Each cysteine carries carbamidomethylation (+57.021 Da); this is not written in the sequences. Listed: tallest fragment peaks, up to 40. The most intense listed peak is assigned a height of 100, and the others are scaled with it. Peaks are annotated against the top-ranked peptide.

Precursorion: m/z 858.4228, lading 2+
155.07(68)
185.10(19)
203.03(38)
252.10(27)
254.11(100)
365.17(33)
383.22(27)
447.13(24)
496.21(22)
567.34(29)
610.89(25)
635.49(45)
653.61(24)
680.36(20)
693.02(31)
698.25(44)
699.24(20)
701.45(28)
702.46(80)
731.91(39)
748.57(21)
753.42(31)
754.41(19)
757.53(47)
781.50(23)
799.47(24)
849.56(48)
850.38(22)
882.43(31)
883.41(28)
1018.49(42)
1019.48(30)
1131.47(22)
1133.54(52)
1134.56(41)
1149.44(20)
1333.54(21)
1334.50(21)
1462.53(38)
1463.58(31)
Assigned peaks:
m/z 155.07: y1+ +K[Label:13C(6)15N(2)]
m/z 254.11: y2+ +V
m/z 383.22: y3+ +E
m/z 496.21: y4+ +L
m/z 567.34: y5+ +A
m/z 753.42: y7+ +GE
m/z 882.43: y8+ +E
m/z 1018.49: y9+ +K[Label:13C(6)15N(2)]
m/z 1133.54: y10+ +D
m/z 635.49: y11++ +K[Label:13C(6)15N(2)]
m/z 693.02: y12++ +D
m/z 757.53: y13++ +E
m/z 203.03: b2+ +SD
m/z 447.13: b4+ +ED
m/z 698.25: b6+ +K[Label:13C(6)15N(2)]D
m/z 1149.44: b10+
m/z 610.89: b11++ +A
m/z 1333.54: b12+ +L
m/z 1462.53: b13+ +E
m/z 731.91: b13++
m/z 781.50: b14++ +V
m/z 365.17: y3-H2O+
m/z 748.57: y13-H2O++
m/z 185.10: b2-H2O+
m/z 680.36: b6-H2O+
m/z 1131.47: b10-H2O+
m/z 849.56: parent-H2O++
m/z 699.24: b6+ isotope
m/z 754.41: y7+ isotope
m/z 1019.48: y9+ isotope
m/z 1134.56: y10+ isotope
m/z 1334.50: b12+ isotope
m/z 1463.58: b13+ isotope
Best match: SDEDK[Label:13C(6)15N(2)]DK[Label:13C(6)15N(2)]EGEALEVK[Label:13C(6)15N(2)] (secure)
Formula: C51[13C]18H114N12[15N]6O31
Bond coverage: 12 of 14
From protein: Mitochondrial import receptor subunit TOM70 (TOMM70, O94826)
Position in protein: 279-293
Organism: Homo sapiens
Precursor neutral mass: 1714.831 Da

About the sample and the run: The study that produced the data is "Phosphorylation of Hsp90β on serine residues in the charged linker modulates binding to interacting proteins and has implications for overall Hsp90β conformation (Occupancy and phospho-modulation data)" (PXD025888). The analysed material came from Homo sapiens. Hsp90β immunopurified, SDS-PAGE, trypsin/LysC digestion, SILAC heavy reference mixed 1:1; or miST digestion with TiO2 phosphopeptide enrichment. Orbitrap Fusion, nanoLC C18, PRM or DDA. The instrument in this experiment was Orbitrap Fusion. MS2 resolution: low (0.5 m/z tolerance).